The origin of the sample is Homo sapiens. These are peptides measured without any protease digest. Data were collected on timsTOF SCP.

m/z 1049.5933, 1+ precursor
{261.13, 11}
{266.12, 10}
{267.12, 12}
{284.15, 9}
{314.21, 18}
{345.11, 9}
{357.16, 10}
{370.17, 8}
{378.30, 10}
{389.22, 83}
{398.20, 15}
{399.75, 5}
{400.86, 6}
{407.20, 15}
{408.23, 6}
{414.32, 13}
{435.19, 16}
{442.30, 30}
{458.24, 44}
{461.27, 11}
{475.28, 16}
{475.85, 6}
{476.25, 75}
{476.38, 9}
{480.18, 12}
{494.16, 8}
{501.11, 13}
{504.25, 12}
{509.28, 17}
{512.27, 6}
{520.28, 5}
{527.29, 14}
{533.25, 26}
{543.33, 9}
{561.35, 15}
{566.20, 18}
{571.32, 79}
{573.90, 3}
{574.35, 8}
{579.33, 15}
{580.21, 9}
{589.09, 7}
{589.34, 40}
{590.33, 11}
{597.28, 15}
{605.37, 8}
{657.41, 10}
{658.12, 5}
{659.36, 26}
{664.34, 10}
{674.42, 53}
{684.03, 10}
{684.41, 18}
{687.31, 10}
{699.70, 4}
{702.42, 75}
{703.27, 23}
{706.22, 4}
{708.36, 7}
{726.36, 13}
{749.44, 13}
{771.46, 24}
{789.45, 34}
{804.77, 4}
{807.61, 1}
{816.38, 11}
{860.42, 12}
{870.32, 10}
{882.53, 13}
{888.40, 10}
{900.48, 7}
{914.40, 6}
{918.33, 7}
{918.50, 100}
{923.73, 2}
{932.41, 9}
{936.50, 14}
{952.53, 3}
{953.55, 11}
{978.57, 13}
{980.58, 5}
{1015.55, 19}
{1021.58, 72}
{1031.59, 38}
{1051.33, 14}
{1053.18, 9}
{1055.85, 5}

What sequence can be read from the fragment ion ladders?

The uncharged mass of the precursor at m/z 1049.5933 (1+) is 1048.586 Da.

Beginning at water plus a proton (19.018), read the y ions from the C-terminus:
y ion 461.27: +442.25 = an unread stretch
y ion 574.35: +113.08 = L/I
y ion 952.53: +378.18 = an unread stretch
MH+ exceeds the last y ion by 97.06, corresponding to P

b ladder as read from the N-terminus, with a proton (1.007) as the base:
b2 261.13: +260.12 = tentatively L/I + M(+15.99), or P + Y, order unknown
b3 389.22: +128.09 = K
b4 476.25: +87.03 = S
b5 589.34: +113.09 = L/I
b6 702.42: +113.08 = L/I
b7 789.45: +87.03 = S
b8 918.50: +129.05 = E
Interval from the last b ion to the full peptide (MH+ less H2O): 113.08 = L/I

Across the two ladders, b 261.13 to the complement of y 952.53: 163.06 = Y

Sequence matched: PYKSILSEL (theoretical mass 1048.580 Da). The mass differences alone cannot distinguish L from I.

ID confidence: 0.98
Peak identities: 261.13 b2, 314.21 int SIL, 389.22 b3, 442.30 int KSIL, 458.24 b4-H2O, 461.27 y4, 476.25 b4, 561.35 a5, 571.32 b5-H2O, 574.35 y5, 589.34 b5, 674.42 a6, 684.41 b6-H2O, 702.42 b6, 771.46 b7-H2O, 789.45 b7, 900.48 b8-H2O, 918.50 b8, 952.53 y8, 1031.59 precursor-H2O